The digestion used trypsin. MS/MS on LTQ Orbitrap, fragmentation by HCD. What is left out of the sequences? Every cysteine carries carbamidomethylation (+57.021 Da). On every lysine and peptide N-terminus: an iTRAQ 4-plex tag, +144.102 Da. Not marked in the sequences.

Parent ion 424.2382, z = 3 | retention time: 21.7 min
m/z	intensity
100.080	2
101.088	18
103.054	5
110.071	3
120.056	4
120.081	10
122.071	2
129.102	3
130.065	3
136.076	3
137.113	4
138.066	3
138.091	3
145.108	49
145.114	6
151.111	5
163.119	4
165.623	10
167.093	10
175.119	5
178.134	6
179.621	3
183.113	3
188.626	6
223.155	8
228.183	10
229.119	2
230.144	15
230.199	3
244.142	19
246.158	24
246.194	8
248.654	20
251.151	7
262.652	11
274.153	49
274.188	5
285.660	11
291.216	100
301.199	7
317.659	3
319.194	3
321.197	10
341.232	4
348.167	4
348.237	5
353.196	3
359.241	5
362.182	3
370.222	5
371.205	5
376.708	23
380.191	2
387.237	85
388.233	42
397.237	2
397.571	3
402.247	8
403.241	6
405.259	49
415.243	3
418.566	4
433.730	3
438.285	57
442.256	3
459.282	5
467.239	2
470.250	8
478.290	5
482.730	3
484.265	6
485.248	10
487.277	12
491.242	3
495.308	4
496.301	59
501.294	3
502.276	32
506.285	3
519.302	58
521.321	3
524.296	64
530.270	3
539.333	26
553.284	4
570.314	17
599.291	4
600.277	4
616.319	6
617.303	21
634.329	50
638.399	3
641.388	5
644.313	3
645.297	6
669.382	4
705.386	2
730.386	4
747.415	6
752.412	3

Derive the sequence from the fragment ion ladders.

For the precursor at m/z 424.2382 in charge state 3+, the neutral mass is 1269.693 Da.

Series: y; read from: C-terminus; start: water plus a proton (19.018):
y1 291.216: +272.198 = K(+144.10)
y2 405.259: +114.043 = N
y3 519.302: +114.043 = N
y4 634.329: +115.027 = D
y5 747.415: +113.086 = L/I
Step from the last y ion to MH+: 523.29 = a gap that this step does not resolve

The b ladder begins at 1.007 (a proton) and is read from the N-terminus:
b1 274.153: +273.146 = E with the terminal +144.10
b2 387.237: +113.084 = L/I
b3 524.296: +137.059 = H
b5 752.412: +228.116 = possibly D + L/I, or E + V
Subtracting water and the last b ion from MH+: 500.28 = a gap that this step does not resolve

ELHLDNNK is the matched peptide, and its calculated mass is 1269.692 Da. The mass differences alone cannot distinguish L from I.

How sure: 0.99
Annotation: 291.216 (y_1); 405.259 (y_2); 519.302 (y_3); 634.329 (y_4); 747.415 (y_5); 274.153 (b_1); 387.237 (b_2); 524.296 (b_3); 262.652 (b_3++); 319.194 (b_4++); 752.412 (b_5); 376.708 (b_5++); 433.730 (b_6++); 274.188 (y_1-NH3); 388.233 (y_2-NH3); 501.294 (y_3-H2O); 502.276 (y_3-NH3); 616.319 (y_4-H2O); 617.303 (y_4-NH3); 730.386 (y_5-NH3); 506.285 (b_3-H2O); 246.158 (a_1); 359.241 (a_2); 496.301 (a_3); 418.566 (precursor-NH3+++); 223.155 (internal-LH-CO); 229.119 (internal-LD); 251.151 (internal-LH); 110.071 (imm H); 145.108 (cleaved tag)